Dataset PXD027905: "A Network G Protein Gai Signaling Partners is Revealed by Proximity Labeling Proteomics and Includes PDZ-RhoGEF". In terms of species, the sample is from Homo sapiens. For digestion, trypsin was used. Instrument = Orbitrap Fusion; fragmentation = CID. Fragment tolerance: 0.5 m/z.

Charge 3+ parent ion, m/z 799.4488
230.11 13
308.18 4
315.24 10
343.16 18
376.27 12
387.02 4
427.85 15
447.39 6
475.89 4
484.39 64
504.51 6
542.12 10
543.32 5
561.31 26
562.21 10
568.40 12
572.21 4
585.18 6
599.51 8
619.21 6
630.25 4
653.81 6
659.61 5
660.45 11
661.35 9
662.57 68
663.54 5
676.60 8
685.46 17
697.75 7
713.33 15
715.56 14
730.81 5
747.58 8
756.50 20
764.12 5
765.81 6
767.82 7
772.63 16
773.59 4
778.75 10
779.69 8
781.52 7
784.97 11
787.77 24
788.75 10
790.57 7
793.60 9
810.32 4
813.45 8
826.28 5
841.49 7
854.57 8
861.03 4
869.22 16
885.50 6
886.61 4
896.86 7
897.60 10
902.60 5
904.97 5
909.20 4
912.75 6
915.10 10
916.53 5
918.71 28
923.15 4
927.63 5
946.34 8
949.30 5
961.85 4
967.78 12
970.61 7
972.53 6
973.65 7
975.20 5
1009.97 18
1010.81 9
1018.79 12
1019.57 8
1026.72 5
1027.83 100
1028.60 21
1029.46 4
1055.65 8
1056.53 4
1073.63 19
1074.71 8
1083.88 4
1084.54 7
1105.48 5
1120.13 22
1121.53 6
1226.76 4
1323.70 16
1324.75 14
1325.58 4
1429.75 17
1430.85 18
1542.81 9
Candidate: (tmt)-LPQFGISTPGSDLH(cam)VNAK(tmt) (fairly high, 90%)
Mods: a TMT 6/10/11-plex tag on the N-terminus, carbamidomethylation on H14 and a TMT 6/10/11-plex tag on K18
Cleavages seen: 13 of 17
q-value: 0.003
Species: Homo sapiens
Measured neutral mass: 2395.325 Da
Peak annotations: y(1) +K(tmt) 376.27, y(2) +A 447.39, y(3) +N 561.31, y(4) +V 660.45, y(5) +H(cam) 854.57, y(5)^2 427.85, y(6)^2 +L 484.39, y(9) +GSD 1226.76, y(10) +P 1323.70, y(10)^2 662.57, y(11)^2 +T 713.33, y(12)^2 +S 756.50, y(14)^2 +GI 841.49, y(15)^2 +F 915.10, y(17)^2 +PQ 1027.83, y(17)^3 685.46, b(1) +(tmt)-L 343.16, b(3) +PQ 568.40, b(6) +FGI 885.50, b(7) +S 972.53, b(8) +T 1073.63, b(12) 1429.75, b(13) +L 1542.81, b(14)^2 +H(cam) 869.22, b(15)^2 +V 918.71, y(17)-H2O^2 1018.79, b(8)-H2O 1055.65, a(1) 315.24, b(12)^2 or b(4) 715.56, parent-H2O^3 793.60, y(3) M+1 562.21, b(6) M+1 886.61, b(8) M+1 1074.71, y(10) M+1 1324.75, b(12) M+1 1430.85